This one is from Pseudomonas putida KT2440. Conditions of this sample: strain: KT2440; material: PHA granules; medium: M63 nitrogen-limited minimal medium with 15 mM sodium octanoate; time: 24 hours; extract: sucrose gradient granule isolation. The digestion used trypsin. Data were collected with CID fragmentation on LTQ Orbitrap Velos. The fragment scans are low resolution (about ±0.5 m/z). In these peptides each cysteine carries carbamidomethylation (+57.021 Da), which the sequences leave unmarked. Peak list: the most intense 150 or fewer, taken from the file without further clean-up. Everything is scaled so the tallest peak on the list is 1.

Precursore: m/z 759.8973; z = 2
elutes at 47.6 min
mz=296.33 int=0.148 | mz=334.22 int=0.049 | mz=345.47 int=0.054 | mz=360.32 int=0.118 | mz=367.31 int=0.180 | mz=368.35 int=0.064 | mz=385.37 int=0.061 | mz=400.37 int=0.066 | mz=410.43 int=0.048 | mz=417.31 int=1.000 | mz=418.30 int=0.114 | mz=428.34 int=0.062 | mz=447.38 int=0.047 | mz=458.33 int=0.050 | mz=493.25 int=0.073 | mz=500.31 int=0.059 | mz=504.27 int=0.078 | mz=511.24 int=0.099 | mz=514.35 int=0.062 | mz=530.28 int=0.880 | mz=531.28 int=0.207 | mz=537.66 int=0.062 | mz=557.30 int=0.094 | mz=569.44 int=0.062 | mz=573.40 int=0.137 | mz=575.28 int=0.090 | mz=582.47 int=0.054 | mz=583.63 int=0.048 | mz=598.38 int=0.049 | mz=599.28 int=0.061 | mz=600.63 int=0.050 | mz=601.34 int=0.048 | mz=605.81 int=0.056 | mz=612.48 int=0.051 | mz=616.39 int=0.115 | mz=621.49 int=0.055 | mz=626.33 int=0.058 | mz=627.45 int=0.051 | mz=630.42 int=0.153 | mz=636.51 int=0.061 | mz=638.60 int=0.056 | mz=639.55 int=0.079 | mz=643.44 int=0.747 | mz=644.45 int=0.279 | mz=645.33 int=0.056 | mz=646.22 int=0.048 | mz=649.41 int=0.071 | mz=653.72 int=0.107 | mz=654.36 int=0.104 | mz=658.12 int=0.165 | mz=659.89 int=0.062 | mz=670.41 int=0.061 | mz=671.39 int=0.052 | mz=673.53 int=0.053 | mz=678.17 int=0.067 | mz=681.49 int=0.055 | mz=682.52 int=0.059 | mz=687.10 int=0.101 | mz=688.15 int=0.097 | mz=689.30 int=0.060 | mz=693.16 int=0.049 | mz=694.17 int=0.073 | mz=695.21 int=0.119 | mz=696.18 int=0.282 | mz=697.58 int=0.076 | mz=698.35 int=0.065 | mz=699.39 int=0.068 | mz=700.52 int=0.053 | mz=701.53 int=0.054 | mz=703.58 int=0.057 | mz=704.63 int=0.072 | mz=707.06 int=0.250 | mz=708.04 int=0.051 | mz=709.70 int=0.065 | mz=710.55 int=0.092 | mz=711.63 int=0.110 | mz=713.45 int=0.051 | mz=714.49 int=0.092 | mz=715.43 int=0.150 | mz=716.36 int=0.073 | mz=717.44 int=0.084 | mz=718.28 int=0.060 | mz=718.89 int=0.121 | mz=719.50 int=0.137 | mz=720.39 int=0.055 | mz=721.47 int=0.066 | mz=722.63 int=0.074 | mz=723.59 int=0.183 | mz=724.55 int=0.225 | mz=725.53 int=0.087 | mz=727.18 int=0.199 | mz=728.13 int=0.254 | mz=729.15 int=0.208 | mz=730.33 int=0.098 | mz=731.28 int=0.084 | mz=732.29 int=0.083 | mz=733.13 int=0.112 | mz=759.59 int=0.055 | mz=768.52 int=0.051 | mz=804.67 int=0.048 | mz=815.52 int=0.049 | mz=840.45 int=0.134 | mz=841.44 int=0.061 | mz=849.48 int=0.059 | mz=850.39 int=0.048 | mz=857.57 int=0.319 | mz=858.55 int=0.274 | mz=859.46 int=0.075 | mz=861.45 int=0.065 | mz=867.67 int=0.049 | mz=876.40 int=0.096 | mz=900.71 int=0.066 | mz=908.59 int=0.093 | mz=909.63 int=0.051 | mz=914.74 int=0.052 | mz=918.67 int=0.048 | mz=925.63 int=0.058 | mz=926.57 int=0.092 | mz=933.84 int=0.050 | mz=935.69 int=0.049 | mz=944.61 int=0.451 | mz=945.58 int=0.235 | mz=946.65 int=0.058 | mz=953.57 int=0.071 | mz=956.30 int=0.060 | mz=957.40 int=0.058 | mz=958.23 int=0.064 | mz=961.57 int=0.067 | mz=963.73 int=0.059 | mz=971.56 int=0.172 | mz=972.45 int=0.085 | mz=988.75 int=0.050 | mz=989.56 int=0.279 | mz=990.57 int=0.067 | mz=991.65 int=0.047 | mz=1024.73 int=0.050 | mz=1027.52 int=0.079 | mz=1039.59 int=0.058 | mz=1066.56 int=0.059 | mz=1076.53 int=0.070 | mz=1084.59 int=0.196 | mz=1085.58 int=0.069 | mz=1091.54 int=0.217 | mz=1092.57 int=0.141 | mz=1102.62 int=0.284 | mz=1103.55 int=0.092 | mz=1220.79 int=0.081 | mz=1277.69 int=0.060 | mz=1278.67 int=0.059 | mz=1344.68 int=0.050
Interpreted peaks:
y3 +GQR 360.32
y4 +G 417.31
y5 +L 530.28
y6 +L 643.44
y8 +TL 857.57
y9 +S 944.61
y10 +M[+15.9949] 1091.54
y11 +E 1220.79
y12 +G 1277.69
y13(2+) +L 696.18
y14(2+) +G 724.55
b5 428.34
b6 +M[+15.9949] 575.28
b9 +STL 876.40
b10 +L 989.56
b11 +L 1102.62
b14 +GGQ 1344.68
y9-H2O 926.57
b6-H2O 557.30
b10-H2O 971.56
b11-H2O 1084.59
y4 13C 418.30
y5 13C 531.28
y6 13C 644.45
y9 13C 945.58
b10-H2O 13C 972.45
b10 13C 990.57
b11-H2O 13C 1085.58
y10 13C 1092.57
b11 13C 1103.55
y12 13C 1278.67
Top candidate: AGLGEM[+15.9949]STLLLGGQR
Match probability: 99%
Not ruled out: n/a
Modifications: oxidation on M6; Elemental formula: C63H111N19O22S; Theoretical neutral mass: 1517.7872 Da; Error: -4.7 ppm; Explained intensity: 43%; Cleavages seen: 12 of 14; Order taken from the database: T8-L9, G13-Q14